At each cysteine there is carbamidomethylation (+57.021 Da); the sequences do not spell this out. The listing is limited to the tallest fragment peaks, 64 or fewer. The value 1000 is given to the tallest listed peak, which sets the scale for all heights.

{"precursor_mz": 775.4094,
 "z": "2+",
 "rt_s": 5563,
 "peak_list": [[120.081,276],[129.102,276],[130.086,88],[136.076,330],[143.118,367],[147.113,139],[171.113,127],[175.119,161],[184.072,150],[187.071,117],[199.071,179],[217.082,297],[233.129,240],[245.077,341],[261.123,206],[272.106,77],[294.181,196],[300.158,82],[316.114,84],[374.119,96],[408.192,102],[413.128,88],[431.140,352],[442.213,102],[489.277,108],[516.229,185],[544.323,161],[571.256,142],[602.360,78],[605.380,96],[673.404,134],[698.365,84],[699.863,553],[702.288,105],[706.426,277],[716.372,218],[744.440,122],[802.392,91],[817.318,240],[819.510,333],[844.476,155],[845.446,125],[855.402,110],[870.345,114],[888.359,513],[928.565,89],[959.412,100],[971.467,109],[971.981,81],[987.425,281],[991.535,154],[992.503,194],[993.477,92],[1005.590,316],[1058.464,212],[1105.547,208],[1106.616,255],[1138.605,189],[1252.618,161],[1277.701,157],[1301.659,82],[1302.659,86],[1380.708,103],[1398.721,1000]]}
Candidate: GSGAGNTWLTAFVLR - 0.99
Elemental formula: C70H108N20O20
Share of listed intensity explained: 14%
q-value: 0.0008
Neutral mass: 1548.804 Da
Termini: one end was not made by the enzyme
Residues whose order the peaks leave open: G1-A4, G5-T7, A11-L14
Identified fragments: 120.081 Imm-F, 175.119 y1, 184.072 b3-H2O, 605.380 y5, 706.426 y6, 819.510 y7, 1005.590 y8, 1277.701 y11

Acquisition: The sample was prepared from Dicentrarchus labrax. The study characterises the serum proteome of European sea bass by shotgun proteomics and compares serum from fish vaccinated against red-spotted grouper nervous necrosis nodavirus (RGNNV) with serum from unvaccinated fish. Experimental condition: material: blood serum. The sample was digested using trypsin. The instrument used was Orbitrap Exploris 480.